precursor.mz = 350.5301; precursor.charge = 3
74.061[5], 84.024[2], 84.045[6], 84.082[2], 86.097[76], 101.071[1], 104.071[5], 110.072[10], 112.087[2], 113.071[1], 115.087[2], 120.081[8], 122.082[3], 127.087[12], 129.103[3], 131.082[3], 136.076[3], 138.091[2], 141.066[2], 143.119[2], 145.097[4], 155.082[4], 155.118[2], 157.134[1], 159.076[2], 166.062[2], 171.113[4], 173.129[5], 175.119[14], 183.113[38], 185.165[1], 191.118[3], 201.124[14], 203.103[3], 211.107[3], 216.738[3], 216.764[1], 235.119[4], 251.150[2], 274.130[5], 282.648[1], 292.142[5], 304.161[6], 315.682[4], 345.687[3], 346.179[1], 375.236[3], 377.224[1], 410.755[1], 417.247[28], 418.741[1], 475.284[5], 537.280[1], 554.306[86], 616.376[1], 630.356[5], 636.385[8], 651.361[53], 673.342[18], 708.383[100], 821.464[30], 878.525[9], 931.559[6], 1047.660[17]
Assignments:
Imm-E-H2O: 84.045
Imm-L/I: 86.097
Imm-H: 110.072
Imm-R-NH3: 112.087
int GP-CO: 127.087
int LG-CO: 143.119
int GP: 155.082
int LG: 171.113
y1: 175.119
a2: 201.124
b2-H2O: 211.107
int PH: 235.119
int HL: 251.150
int GPH: 292.142
y2: 304.161
y6-H2O 2+: 345.687
y6-NH3 2+: 346.179
y3: 417.247
y4-NH3: 537.280
y4: 554.306
y5: 651.361
y6: 708.383
y7: 821.464
Top hit: EVLGPHLER
Probability: 0.99
Alternatives: none
PTMs: none
Molecular formula: C46H76N14O14
Calculated mass: 1048.5665 Da
Precursor mass error: +1.8 ppm
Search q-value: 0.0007
Protein's organism: Homo sapiens

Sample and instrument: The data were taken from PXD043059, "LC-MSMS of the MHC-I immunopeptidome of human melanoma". The origin of the sample is Homo sapiens. The sample: extract: MHC class I immunoprecipitated peptides. Peptides analyzed as is, no protease digest. Acquisition was done on orbitrap.